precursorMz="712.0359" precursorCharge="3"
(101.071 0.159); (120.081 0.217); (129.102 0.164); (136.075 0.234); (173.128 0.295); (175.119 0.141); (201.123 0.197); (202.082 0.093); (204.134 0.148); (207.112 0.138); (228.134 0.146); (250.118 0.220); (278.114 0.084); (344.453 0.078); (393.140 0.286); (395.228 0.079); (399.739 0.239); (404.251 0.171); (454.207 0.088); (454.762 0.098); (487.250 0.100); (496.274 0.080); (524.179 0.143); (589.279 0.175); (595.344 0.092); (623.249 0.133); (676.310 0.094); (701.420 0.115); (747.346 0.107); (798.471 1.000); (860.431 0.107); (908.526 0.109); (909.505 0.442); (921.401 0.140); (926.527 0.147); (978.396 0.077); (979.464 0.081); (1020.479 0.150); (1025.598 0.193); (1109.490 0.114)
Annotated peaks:
798.471  y8
909.505  y9-NH3
173.128  internal VT-CO
393.140  b3
399.739  y8 2+
136.075  imm Y
250.118  a2
201.123  internal VT
1025.598  y10
404.251  y4
129.102  y1-H2O
101.071  imm Q
204.134  y2
926.527  y9
228.134  internal NI
524.179  b4
623.249  b5
701.420  y7
1109.490  b10
908.526  y9-H2O
454.762  y9-H2O 2+
202.082  internal SN
595.344  internal PPTVTV
278.114  b2
496.274  internal PPTVT
395.228  internal PPTV
978.396  b9-H2O
Candidate sequences:
1) NYDMVTASNIVQPPTVTVGK 99%
Molecular formula: C93H152N24O31S | Bond coverage: 10 of 19 | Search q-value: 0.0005 | Neutral mass: 2133.086 Da | Cleavage: one end was not made by the enzyme

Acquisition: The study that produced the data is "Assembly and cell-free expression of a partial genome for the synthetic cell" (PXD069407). A multicistronic plasmid carrying several genes relevant to a synthetic cell, forming a partial minimal genome, was expressed in the recombinant PURE cell-free system. Experimental condition: material: cell-free expression reaction (PURE system); time: 16 h at 37 °C; extract: tryptic digest. Enzyme: trypsin. The spectra were recorded on Q Exactive.